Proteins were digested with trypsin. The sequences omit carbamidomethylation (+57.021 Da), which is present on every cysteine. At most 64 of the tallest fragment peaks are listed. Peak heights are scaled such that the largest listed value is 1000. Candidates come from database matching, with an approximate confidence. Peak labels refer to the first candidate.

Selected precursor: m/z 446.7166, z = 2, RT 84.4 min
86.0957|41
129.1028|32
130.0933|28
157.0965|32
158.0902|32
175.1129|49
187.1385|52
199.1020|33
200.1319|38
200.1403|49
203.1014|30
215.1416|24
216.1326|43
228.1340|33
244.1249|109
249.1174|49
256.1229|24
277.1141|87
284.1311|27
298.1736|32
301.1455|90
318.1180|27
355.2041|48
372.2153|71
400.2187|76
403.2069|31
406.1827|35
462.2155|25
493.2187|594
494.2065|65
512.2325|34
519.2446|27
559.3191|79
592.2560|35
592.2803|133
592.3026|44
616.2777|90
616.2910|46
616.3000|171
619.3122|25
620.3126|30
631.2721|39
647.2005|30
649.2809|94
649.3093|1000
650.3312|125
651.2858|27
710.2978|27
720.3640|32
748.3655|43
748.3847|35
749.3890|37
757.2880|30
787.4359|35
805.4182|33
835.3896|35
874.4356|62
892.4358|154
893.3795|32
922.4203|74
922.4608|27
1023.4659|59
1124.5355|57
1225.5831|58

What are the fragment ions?
| m/z | ion |
|---|---|
| 129.1028 | int. GV-CO |
| 157.0965 | int. GV |
| 158.0902 | y1-NH3 |
| 216.1326 | a3 |
| 244.1249 | b3 |
| 301.1455 | b4 |
| 318.1180 | y2-NH3 |
| 400.2187 | b5 |
| 403.2069 | y8 2+ |
| 406.1827 | y3 |
| 493.2187 | y4 |
| 592.2803 | y5 |
| 649.3093 | y6 |
| 748.3847 | y7 |
| 892.4358 | parent |

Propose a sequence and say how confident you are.
SGVGVSACR (0.99)

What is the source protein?
DUF374 domain-containing protein (F7218_00835, A0A7K1NYG4, Helicobacter pylori), residues 144 to 152.

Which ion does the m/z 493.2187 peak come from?
The peak at m/z 493.2187 is y4: the last 4 residues (SACR), charge 1+.

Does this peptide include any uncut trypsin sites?
No.

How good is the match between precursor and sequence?
From the calculated m/z, 446.7189, an error of -5.2 ppm follows.